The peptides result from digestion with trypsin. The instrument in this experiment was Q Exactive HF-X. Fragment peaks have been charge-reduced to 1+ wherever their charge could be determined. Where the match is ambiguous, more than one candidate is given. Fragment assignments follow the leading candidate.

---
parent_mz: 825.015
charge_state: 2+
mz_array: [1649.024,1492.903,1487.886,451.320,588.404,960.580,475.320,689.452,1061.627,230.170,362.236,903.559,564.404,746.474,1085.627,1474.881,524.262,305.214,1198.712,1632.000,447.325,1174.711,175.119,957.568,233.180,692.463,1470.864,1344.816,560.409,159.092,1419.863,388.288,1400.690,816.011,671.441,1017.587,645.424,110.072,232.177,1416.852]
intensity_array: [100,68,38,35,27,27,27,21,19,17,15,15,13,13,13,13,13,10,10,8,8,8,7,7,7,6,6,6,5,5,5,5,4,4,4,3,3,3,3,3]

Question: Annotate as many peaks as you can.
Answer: 451.32 = y(1) | 564.40 = y(2) | 692.46 = y(3) | 903.56 = y(5) | 960.58 = y(6) | 1061.63 = y(7) | 1174.71 = y(8) | 362.24 = b(1) | 475.32 = b(2) | 588.40 = b(3) | 689.45 = b(4) | 746.47 = b(5) | 957.57 = b(7) | 1085.63 = b(8) | 1198.71 = b(9) | 671.44 = b(4)-H2O | 447.33 = a(2) | 560.41 = a(3) | 816.01 = prec-H2O++ | 1649.02 = prec | 305.21 = tag ion

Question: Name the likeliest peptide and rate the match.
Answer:
1) (+304.21)-GLLTGPNQLK(+304.21) | confident